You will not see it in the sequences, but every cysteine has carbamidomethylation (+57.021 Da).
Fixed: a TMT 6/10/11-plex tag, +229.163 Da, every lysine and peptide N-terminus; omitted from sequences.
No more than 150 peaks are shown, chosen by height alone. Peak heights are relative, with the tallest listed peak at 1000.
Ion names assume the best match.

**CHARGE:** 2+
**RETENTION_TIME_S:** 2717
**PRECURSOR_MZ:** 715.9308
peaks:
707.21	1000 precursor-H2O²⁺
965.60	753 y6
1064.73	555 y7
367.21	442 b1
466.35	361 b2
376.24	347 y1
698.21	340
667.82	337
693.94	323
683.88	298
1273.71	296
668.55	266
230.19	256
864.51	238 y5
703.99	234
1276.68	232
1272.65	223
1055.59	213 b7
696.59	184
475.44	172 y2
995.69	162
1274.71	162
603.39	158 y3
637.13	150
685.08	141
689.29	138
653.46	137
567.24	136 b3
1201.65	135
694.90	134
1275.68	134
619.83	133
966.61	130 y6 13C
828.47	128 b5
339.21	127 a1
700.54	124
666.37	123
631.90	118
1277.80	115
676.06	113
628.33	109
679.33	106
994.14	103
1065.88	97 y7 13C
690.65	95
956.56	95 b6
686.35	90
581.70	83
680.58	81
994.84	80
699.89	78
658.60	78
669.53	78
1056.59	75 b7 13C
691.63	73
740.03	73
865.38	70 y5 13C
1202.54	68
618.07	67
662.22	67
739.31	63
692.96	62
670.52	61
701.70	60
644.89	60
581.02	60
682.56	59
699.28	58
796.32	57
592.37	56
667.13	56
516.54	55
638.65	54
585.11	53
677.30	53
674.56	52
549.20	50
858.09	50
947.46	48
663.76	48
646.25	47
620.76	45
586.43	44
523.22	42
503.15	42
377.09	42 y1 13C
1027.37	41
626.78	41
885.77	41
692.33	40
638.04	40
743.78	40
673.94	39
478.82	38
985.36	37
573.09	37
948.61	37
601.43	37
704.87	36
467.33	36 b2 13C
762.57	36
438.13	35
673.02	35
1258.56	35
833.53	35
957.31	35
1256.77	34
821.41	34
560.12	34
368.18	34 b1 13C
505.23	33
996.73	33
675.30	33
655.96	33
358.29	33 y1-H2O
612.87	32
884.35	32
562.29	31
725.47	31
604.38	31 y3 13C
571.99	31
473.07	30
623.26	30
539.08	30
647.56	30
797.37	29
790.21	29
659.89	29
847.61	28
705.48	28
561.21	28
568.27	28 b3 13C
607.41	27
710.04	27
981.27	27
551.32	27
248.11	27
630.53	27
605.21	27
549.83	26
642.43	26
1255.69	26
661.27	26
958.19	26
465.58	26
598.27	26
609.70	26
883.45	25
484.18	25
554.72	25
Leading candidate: HVTFNQVK (probable)
Backbone bonds with an ion: 6 of 7 | From protein: Tryptophan--tRNA ligase, cytoplasmic (WARS1, P23381) | Position in protein: 257-264 | Protein's organism: Homo sapiens | Measured neutral mass: 1429.847 Da

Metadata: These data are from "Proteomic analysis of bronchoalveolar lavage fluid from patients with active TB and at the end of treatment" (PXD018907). Sample origin: Homo sapiens. The proteins were cleaved with trypsin. MS2 spectra: CID, acquired on Orbitrap Fusion Lumos. Expect fragment mass errors of up to 0.5 m/z.